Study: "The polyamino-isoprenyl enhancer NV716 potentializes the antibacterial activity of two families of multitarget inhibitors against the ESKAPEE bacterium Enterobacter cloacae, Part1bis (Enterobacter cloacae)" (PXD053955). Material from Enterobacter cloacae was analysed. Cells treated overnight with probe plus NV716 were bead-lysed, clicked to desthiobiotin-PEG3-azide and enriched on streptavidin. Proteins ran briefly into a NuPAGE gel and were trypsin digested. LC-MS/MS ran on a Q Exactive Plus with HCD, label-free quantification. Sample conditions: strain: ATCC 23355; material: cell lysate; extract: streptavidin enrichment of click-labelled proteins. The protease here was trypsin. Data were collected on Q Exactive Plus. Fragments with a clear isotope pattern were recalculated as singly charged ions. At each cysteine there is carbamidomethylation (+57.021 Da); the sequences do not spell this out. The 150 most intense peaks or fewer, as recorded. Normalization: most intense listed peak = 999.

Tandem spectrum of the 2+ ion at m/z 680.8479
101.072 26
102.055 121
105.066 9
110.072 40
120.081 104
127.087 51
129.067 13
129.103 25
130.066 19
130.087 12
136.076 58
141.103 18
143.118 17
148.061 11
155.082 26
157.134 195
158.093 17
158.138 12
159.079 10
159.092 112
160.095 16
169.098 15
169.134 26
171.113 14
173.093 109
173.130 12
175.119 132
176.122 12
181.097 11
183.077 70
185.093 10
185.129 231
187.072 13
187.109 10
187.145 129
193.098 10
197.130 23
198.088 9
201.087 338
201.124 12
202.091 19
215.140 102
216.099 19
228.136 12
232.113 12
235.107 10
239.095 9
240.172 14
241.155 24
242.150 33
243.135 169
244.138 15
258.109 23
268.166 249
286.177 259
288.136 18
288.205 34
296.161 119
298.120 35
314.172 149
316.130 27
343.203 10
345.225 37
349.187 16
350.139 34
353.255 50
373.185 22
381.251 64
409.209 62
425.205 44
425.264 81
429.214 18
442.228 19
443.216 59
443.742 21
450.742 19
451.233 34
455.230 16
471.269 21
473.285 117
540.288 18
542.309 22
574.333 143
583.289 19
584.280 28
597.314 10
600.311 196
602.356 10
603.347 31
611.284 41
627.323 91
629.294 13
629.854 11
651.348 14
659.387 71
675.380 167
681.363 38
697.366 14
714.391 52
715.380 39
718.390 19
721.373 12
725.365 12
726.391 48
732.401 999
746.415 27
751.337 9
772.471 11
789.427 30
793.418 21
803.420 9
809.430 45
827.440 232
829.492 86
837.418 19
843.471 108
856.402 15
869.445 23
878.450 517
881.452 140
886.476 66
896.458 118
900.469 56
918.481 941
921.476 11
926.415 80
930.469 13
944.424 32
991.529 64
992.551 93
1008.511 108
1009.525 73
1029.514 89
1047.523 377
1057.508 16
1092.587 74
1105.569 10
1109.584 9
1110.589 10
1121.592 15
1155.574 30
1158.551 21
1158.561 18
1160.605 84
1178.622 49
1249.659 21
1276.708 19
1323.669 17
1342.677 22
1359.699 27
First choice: EALEWGTTGAGLR
Probability: 99%
Modifications: none
Formula: C59H93N17O20
Theoretical neutral mass: 1359.6783 Da
Error: +2.2 ppm
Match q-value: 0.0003
Stretches of unproven order: E1-A2, G9-A10
Assignments:
| m/z | ion |
|---|---|
| 175.119 | y(1)+ |
| 288.205 | y(2)+ |
| 345.225 | y(3)+ |
| 473.285 | y(5)+ |
| 574.333 | y(6)+ |
| 675.380 | y(7)+ |
| 732.401 | y(8)+ |
| 918.481 | y(9)+ |
| 1047.523 | y(10)+ |
| 1160.605 | y(11)+ |
| 201.087 | b(2)+ |
| 314.172 | b(3)+ |
| 443.216 | b(4)+ |
| 629.294 | b(5)+ |
| 158.093 | y(1)-NH3+ |
| 714.391 | y(8)-H2O+ |
| 715.380 | y(8)-NH3+ |
| 900.469 | y(9)-H2O+ |
| 450.742 | y(9)-H2O++ |
| 451.233 | y(9)-NH3++ |
| 1029.514 | y(10)-H2O+ |
| 183.077 | b(2)-H2O+ |
| 296.161 | b(3)-H2O+ |
| 425.205 | b(4)-H2O+ |
| 611.284 | b(5)-H2O+ |
| 102.055 | a(1)+ |
| 173.093 | a(2)+ |
| 286.177 | a(3)+ |
| 101.072 | int GA-CO |
| 129.067 | int GA |
| 143.118 | int GL-CO |
| 157.134 | int AL-CO |
| 171.113 | int GL |
| 185.129 | int AL |
| 215.140 | int LE-CO |
| 242.150 | int AGL |
| 243.135 | int LE |
| 288.136 | int EW-CO |
| 298.120 | int EW-H2O |
| 316.130 | int EW |
| 429.214 | int LEW |
| 159.092 | immonium W |
| 158.138 | int AL-CO iso1 |
| 160.095 | immonium W iso1 |
| 176.122 | y(1)+ iso1 |
| 202.091 | b(2)+ iso1 |
| 244.138 | int LE iso1 |